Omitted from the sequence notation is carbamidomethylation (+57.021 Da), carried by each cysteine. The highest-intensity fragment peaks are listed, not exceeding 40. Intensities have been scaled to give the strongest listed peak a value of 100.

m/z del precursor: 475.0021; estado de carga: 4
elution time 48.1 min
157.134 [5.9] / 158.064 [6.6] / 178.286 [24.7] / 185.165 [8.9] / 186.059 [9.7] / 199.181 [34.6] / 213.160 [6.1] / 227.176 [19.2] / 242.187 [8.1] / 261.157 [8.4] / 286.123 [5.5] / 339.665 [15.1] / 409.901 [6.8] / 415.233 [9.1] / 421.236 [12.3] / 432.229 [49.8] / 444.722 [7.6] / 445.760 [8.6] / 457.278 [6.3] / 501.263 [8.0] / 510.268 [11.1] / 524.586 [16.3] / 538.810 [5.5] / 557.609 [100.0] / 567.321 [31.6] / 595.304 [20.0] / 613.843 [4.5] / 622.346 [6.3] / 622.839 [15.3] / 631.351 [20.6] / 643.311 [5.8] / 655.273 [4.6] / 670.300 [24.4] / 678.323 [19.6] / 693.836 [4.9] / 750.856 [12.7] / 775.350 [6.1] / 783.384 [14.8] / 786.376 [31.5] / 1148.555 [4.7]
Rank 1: LLVANTHDHILCFSSR[Methyl]
How sure: highly likely
Alternative assignments: none
PTMs: methylation on R16
Mass error: +6.2 ppm
Explained intensity: 53%
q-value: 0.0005
Fragment annotation:
- 185.165: internal-LV-28
- 199.181: a2
- 213.160: internal-LV
- 227.176: b2
- 409.901: b11^3
- 501.263: b9^2
- 510.268: y4
- 524.586: y13^3
- 557.609: y14^3
- 595.304: y15^3
- 643.311: y10^2
- 670.300: y5
- 693.836: y11^2
- 750.856: y12^2
- 783.384: y6
- 786.376: y13^2
- 1148.555: y9

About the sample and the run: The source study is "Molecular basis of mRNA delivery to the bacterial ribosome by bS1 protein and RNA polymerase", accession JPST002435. Organism of origin: Escherichia coli. Whole-cell cross-linking of E. coli, RpoB pull-down, digestion, peptide size-exclusion chromatography fractionation; LC-MS/MS on Orbitrap Fusion Lumos. Recorded for this sample: fraction: peptide SEC fraction 9. The digesting enzyme was trypsin. Note that the data were acquired on Orbitrap Fusion Lumos with HCD fragmentation.